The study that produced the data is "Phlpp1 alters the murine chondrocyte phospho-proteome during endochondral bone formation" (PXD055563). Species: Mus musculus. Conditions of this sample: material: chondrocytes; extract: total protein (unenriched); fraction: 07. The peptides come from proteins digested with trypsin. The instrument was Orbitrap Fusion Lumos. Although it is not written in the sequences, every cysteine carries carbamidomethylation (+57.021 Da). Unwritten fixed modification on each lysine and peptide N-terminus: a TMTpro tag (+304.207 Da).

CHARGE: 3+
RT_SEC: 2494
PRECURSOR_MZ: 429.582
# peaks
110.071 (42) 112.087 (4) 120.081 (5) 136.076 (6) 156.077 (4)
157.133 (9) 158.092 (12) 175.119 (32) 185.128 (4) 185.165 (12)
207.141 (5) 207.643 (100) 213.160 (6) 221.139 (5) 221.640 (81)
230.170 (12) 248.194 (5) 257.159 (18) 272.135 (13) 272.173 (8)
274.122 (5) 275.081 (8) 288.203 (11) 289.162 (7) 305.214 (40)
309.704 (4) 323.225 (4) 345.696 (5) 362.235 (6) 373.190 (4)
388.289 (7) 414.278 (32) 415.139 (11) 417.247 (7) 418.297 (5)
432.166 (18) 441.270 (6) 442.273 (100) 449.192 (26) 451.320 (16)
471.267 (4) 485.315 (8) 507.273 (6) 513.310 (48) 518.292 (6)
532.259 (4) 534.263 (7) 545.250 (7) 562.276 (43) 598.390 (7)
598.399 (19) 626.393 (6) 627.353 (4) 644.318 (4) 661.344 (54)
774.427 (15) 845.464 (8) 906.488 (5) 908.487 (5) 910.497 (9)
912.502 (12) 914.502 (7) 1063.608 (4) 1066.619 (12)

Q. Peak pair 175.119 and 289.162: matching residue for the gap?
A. Peak-to-peak difference 114.043; matches asparagine (N), residue mass 114.043.

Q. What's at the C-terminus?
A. R, arginine.

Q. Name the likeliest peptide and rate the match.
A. HAIVICNR, probability 99%

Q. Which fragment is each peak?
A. y1 (175.119), y2 (289.162), y3 (449.192), y4 (562.276), y5 (661.344), y6 (774.427), y7 (845.464), b1 (442.273), b1^2+ (221.640), b2 (513.310), b2^2+ (257.159), b3 (626.393), y1-NH3 (158.092), y2-NH3 (272.135), y3-NH3 (432.166), y4-NH3 (545.250), y5-NH3 (644.318), a1 (414.278), a2 (485.315), a3 (598.399), int(AI-CO) (157.133), int(AI) (185.128), int(IV-CO) (185.165), int(IV) (213.160), int(IC) (274.122), int(CN) (275.081), int(VIC) (373.190), Imm-H (110.071), Imm-R-NH3 (112.087), whole tag (305.214)

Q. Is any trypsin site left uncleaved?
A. No, none.

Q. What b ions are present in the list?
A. b1, b2 and b3.

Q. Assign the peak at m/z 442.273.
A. For m/z 442.273, the assignment is b1: the first residue (H), charge 1+.